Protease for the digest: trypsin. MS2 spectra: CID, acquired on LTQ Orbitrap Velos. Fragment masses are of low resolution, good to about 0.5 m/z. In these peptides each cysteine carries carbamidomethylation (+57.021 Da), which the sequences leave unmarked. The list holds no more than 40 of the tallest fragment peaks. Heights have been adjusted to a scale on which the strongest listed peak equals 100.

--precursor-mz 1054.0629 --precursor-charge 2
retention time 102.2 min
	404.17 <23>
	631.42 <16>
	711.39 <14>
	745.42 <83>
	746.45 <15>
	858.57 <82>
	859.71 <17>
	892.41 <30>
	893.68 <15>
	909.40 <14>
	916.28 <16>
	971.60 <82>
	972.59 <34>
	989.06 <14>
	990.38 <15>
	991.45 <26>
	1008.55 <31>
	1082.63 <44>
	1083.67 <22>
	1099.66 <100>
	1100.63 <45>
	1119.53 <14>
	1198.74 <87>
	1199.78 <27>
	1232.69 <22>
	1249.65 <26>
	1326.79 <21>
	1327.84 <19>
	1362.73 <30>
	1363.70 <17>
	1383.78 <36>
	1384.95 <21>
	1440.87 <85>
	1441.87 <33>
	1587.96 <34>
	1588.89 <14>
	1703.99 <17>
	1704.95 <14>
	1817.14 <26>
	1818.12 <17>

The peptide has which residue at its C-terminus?
Lysine [K].

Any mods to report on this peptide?
Modifications to report: none.

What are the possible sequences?
LYENFGGQVQLLNQVISGK (prob. 0.99)

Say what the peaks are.
404.17 -> y4; 631.42 -> y6; 745.42 -> y7; 858.57 -> y8; 971.60 -> y9; 1099.66 -> y10; 1198.74 -> y11; 1326.79 -> y12; 1383.78 -> y13; 1440.87 -> y14; 1587.96 -> y15; 916.28 -> y17(2+); 909.40 -> b8; 1008.55 -> b9; 1249.65 -> b11; 1362.73 -> b12; 1703.99 -> b15; 1817.14 -> b16; 1082.63 -> y10-NH3; 892.41 -> b8-NH3; 991.45 -> b9-NH3; 1119.53 -> b10-NH3; 1232.69 -> b11-NH3; 746.45 -> y7 iso1; 859.71 -> y8 iso1; 972.59 -> y9 iso1; 1083.67 -> y10-NH3 iso1; 1100.63 -> y10 iso1; 1199.78 -> y11 iso1; 1327.84 -> y12 iso1; 1363.70 -> b12 iso1; 1384.95 -> y13 iso1; 1441.87 -> y14 iso1; 1588.89 -> y15 iso1; 1704.95 -> b15 iso1; 1818.12 -> b16 iso1

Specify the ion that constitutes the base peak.
That peak, m/z 1099.66, is y10: the last 10 residues (QLLNQVISGK), charge 1+.